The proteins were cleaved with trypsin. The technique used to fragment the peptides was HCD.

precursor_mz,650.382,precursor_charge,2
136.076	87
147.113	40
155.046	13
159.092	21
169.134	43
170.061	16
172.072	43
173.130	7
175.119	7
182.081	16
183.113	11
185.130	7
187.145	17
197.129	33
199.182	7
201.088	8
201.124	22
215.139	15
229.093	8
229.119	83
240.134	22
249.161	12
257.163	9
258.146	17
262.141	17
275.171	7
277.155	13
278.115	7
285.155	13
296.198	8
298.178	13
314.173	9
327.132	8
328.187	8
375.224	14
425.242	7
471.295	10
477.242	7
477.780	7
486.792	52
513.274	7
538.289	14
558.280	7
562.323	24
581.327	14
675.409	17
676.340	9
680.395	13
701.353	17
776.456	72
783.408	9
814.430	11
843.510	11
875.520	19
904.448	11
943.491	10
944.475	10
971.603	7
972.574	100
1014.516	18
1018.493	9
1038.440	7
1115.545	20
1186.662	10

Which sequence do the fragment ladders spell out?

A precursor at m/z 650.382 with charge 2+ means a neutral mass of 1298.749 Da.

Reading from the C-terminal end, the y series starts at water plus a proton (19.018):
y1 147.113: +128.095 = K
y2 275.171: +128.058 = Q
y ion 562.323: +287.152 = a gap consistent with M + R
y ion 675.409: +113.086 = L/I
y ion 776.456: +101.047 = T
y ion 875.520: +99.064 = V
y ion 972.574: +97.054 = P
y ion 1186.662: +214.088 = a gap consistent with D + V
The whole peptide (MH+) lies 113.09 above the last y ion, matching L/I

b ions in order from the N-terminus, measured from a proton (1.007):
b2 229.119: +228.112 = a gap consistent with D + L/I, or E + V, or M + P
b3 328.187: +99.068 = V
b4 425.242: +97.055 = P

Given the precursor mass, the b ion at 229.119 and the y ion at 1186.662 break bonds that are 115.02 apart: D

These steps get as far as LDVPVTL[gap 287.152]QK, leaving the gaps open. Mass does not tell L from I, so L stands for either.

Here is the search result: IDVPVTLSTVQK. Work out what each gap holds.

287.152 Da is STV, whose residues add up to 287.148.
Whole peptide: calculated 1298.745 Da, measured 1298.749.

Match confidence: confident
Fragment ions:
- 147.11: y1
- 169.13: internal VP-CO
- 187.15: internal TL-CO
- 197.13: internal VP
- 201.12: a2
- 215.14: internal TL
- 229.12: b2
- 257.16: y2-H2O
- 258.15: y2-NH3
- 275.17: y2
- 296.20: internal VPV
- 298.18: internal PVT
- 328.19: b3
- 425.24: b4
- 477.78: y9-H2O++
- 486.79: y9++
- 562.32: y5
- 675.41: y6
- 776.46: y7
- 875.52: y8
- 972.57: y9
- 1186.66: y11